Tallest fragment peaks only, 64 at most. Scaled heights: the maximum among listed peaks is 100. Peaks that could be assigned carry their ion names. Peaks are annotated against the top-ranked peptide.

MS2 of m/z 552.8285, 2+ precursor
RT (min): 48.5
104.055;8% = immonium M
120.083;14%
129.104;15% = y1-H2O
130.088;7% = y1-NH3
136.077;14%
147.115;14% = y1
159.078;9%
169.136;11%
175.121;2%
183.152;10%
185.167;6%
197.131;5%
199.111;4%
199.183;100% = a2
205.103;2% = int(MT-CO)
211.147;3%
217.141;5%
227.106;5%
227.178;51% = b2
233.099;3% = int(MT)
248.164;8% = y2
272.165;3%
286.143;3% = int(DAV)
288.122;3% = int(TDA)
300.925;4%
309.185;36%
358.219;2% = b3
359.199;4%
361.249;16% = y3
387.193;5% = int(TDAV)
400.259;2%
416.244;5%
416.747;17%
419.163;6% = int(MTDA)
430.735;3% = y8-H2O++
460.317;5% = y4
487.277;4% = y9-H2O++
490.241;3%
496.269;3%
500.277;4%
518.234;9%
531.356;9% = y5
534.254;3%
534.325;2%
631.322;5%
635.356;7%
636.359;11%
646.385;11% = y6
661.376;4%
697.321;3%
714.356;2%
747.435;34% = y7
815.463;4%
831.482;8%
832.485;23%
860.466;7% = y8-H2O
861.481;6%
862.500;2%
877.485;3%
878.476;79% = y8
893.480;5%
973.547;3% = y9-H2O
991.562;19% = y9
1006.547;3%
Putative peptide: ILMTDAVLTK
Confidence in the match: firm, 99%
Calculated mass: 1103.6260 Da; Error: +14.8 ppm; Matched intensity: 61%; Bond coverage: 9 of 9; Species: Carnobacterium maltaromaticum; Measured neutral mass: 1103.642 Da

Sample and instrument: Conditions of this sample: material: bacterial cells; medium: meat simulation medium; time: exponential growth phase. Proteins were subjected to digestion with trypsin. Instrument used: Q Exactive HF-X. Fragmentation used: HCD.